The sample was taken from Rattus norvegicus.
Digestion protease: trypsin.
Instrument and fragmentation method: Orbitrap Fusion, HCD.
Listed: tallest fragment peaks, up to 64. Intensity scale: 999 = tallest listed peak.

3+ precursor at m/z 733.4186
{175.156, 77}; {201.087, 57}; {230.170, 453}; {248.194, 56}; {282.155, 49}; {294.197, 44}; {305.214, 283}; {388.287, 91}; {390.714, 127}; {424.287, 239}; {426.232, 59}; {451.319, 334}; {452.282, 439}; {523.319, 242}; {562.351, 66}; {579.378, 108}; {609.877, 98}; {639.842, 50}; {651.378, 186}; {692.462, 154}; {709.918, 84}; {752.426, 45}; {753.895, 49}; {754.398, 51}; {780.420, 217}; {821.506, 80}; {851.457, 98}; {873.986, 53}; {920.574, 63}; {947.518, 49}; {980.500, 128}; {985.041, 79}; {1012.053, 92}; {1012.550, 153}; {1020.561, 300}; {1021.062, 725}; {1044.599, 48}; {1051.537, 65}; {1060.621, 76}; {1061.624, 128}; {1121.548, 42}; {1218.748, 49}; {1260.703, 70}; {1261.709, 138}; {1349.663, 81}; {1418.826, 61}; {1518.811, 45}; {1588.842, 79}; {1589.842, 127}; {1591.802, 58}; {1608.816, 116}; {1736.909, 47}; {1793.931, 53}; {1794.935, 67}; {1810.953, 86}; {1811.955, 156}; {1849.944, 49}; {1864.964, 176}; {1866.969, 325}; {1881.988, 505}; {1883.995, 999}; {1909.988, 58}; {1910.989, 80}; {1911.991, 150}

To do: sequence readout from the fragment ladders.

The precursor appears at m/z 733.4186 with charge 3+; its neutral mass is 2197.234 Da.

The y ladder begins at 19.018 (water plus a proton) and is read from the C-terminus:
y1 451.319: +432.301 = K(+304.21)
y2 579.378: +128.059 = Q
y3 692.462: +113.084 = L/I
y4 821.506: +129.044 = E
y5 920.574: +99.068 = V
y ion 1218.748: +298.174 = a gap (residues unknown)
y ion 1418.826: +200.078 = a gap that may be A + E (this step gives no order)
Step from the last y ion to MH+: 779.42 = a gap (residues unknown)

b-ion series, N-terminus onward, starting at 1.007 (a proton):
b1 452.282: +451.275 = F with the terminal +304.21
b2 523.319: +71.037 = A
b3 651.378: +128.059 = Q
b4 780.420: +129.042 = E
b5 851.457: +71.037 = A
b6 980.500: +129.043 = E
b7 1051.537: +71.037 = A

From b 1051.537, y 920.574 and the neutral mass: 227.14 = a gap that may be A + R, or L/I + N, or Q + V (this step gives no order)

These steps get as far as (+304.21)-FAQEAEA[227.14 Da]VELQK(+304.21), leaving the gaps open. Read L as L or I.

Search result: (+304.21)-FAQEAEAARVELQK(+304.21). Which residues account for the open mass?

227.14 Da is AR, whose residues add up to 227.138.
The peptide's calculated mass is 2197.235 Da.

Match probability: 0.99
Matched peaks:
b1	452.282
y1	451.319
cleaved tag	305.214
b2	523.319
a1	424.287
b4	780.420
b3	651.378
y3	692.462
b6	980.500
y2	579.378
b5	851.457
y8++	609.877
y10++	709.918
y4	821.506
y2-NH3	562.351
b7	1051.537
y5	920.574
y10	1418.826
y13++	873.986
b11++ M+1	754.398
b9++	639.842
y8	1218.748
b11++	753.895
a4	752.426